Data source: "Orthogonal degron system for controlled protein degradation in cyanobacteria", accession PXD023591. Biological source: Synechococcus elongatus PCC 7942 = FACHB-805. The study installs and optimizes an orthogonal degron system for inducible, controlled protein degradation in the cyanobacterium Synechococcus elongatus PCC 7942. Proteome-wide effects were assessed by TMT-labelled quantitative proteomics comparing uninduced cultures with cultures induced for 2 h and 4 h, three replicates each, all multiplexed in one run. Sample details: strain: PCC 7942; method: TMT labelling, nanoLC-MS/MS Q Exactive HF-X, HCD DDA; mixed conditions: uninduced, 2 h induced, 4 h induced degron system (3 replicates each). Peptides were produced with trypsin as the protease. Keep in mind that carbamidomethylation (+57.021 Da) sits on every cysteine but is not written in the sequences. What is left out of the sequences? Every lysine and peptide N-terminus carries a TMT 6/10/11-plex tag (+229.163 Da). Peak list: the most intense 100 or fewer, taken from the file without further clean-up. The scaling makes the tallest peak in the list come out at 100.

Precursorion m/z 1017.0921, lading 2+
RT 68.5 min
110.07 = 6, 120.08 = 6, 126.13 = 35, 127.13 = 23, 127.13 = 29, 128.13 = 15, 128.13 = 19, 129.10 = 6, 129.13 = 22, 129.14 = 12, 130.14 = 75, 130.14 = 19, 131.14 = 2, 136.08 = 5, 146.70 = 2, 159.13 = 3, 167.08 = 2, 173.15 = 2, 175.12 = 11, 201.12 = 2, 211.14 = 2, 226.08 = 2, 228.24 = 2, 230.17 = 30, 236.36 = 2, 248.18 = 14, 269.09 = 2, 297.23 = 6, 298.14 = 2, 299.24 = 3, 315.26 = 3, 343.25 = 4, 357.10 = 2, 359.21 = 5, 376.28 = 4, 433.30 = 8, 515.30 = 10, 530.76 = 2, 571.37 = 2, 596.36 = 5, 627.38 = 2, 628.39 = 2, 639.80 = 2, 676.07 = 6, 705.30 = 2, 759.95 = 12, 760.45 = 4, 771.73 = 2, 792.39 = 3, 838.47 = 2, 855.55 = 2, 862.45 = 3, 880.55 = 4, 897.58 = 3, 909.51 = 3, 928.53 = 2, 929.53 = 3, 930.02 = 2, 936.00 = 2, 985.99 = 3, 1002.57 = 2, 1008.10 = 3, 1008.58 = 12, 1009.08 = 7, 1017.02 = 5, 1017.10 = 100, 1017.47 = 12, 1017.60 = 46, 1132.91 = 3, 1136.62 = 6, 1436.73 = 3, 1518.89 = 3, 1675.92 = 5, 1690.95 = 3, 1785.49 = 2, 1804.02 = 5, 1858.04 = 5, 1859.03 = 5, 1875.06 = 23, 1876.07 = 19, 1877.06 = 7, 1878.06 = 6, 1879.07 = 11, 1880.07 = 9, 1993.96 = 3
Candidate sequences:
- LGDILRPLNSEYGK (confidence 0.99)
PTMs: only the fixed ones
Calculated mass: 2032.1723 Da
Explained intensity: 67%
Peak annotations: reporter ion = 126.13, reporter ion = 127.13, reporter ion = 127.13, reporter ion = 128.13, reporter ion = 128.13, reporter ion = 129.13, reporter ion = 129.14, reporter ion = 130.14, reporter ion = 130.14, reporter ion = 131.14, immonium Y = 136.08, whole tag = 230.17, a1+ = 315.26, b1+ = 343.25, y1+ = 376.28, y2+ = 433.30, b3+ = 515.30, y3+ = 596.36, b4+ = 628.39, y11++ = 759.95, y11++ M+1 = 760.45, b6-NH3+ = 880.55, b6+ = 897.58, precursor-H2O++ = 1008.10, precursor-NH3++ = 1008.58, precursor-NH3++ M+1 = 1009.08, precursor++ = 1017.10, precursor++ M+1 = 1017.60, y8+ = 1136.62, y11+ = 1518.89, y13+ = 1690.95